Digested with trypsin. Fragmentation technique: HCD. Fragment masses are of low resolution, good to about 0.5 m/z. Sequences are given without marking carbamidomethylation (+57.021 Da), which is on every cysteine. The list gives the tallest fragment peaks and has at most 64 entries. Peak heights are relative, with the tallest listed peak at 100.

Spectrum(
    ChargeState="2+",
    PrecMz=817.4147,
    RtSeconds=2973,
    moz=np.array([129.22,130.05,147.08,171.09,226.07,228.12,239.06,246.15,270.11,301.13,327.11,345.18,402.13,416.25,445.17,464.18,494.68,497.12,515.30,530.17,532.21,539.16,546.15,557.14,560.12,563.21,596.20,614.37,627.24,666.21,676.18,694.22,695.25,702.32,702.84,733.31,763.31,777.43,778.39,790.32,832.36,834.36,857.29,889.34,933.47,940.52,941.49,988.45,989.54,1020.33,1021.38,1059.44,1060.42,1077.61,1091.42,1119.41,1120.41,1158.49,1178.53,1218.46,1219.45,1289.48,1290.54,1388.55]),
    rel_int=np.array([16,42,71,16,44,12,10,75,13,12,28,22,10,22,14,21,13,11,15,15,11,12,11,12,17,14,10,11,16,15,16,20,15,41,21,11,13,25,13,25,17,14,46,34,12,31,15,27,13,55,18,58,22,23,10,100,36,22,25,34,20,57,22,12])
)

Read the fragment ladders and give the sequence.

Precursor (2+) at m/z 817.4147: neutral mass 1632.815 Da.

y series, reading in from the C-terminus, initial value water plus a proton (19.018):
y1 147.08: +128.06 = K/Q
y2 246.15: +99.07 = V
y3 345.18: +99.03 = V
y4 416.25: +71.07 = A
y5 515.30: +99.05 = V
y6 614.37: +99.07 = V
y7 777.43: +163.06 = Y
y8 940.52: +163.09 = Y
y9 1077.61: +137.09 = H
y10 1178.53: +100.92 = T
Delta mass, final y ion to intact peptide (MH+): 455.29 = a gap, not read here

b-ion series, N-terminus onward, starting at 1.007 (a proton):
b? 557.14: +556.13 = a gap, not read here
b? 694.22: +137.08 = H
b? 857.29: +163.07 = Y
b? 1020.33: +163.04 = Y
b? 1119.41: +99.08 = V
b? 1218.46: +99.05 = V
b? 1289.48: +71.02 = A
b? 1388.55: +99.07 = V
Difference between MH+ less water and the last b ion: 227.26 = a gap, perhaps A + R, or K/Q + V, or L/I + N

So far the sequence reads [gap 455.29]THYYVVAVV(K/Q), with masses in place of the unread parts.

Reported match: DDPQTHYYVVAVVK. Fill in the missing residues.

Gap 455.29 -> DDPQ (455.165)
Its calculated mass is 1632.815 Da, and the precursor gives 1632.815.

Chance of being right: 99%
Peaks accounted for:
130.05,y1-NH3
147.08,y1
228.12,y2-H2O
246.15,y2
327.11,y3-H2O
345.18,y3
416.25,y4
515.30,y5
539.16,b5-H2O
557.14,b5
614.37,y6
666.21,a6
676.18,b6-H2O
694.22,b6
702.32,y12²⁺
777.43,y7
778.39,y7 M+1
857.29,b7
940.52,y8
941.49,y8 M+1
1020.33,b8
1021.38,b8 M+1
1077.61,y9
1091.42,a9
1119.41,b9
1120.41,b9 M+1
1178.53,y10
1218.46,b10
1219.45,b10 M+1
1289.48,b11
1290.54,b11 M+1
1388.55,b12